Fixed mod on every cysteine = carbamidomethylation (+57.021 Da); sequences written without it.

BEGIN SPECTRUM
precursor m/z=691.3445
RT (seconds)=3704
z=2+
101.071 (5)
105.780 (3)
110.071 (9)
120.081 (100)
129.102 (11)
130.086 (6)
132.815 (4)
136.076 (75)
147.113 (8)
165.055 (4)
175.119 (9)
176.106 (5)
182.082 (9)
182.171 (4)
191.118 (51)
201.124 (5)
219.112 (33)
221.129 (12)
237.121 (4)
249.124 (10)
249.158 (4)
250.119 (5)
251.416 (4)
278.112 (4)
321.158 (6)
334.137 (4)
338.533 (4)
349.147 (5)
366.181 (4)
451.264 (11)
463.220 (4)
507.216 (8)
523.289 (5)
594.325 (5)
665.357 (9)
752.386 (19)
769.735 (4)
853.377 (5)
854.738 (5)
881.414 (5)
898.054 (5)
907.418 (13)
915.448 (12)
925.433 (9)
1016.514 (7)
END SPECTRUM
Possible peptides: {"AFFTYSAANYVK": 0.99}
Elemental formula: C67H92N14O18
Error: +2.2 ppm
Share of listed intensity explained: 71%
Bond coverage: 8 of 11
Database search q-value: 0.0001
Order not fixed by the main ion series: A1-F2, N9-V11
Labelled peaks:
immonium F: 120.081
y1-H2O: 129.102
y1-NH3: 130.086
immonium Y: 136.076
y1: 147.113
a2: 191.118
b2: 219.112
FT-CO internal: 221.129
FT internal: 249.124
NY-CO internal: 250.119
NY internal: 278.112
b3: 366.181
y4: 523.289
y5: 594.325
y6: 665.357
y7: 752.386
y8: 915.448
y9: 1016.514

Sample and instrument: enzyme=trypsin. Acquisition details: instrument Q Exactive, fragmentation HCD.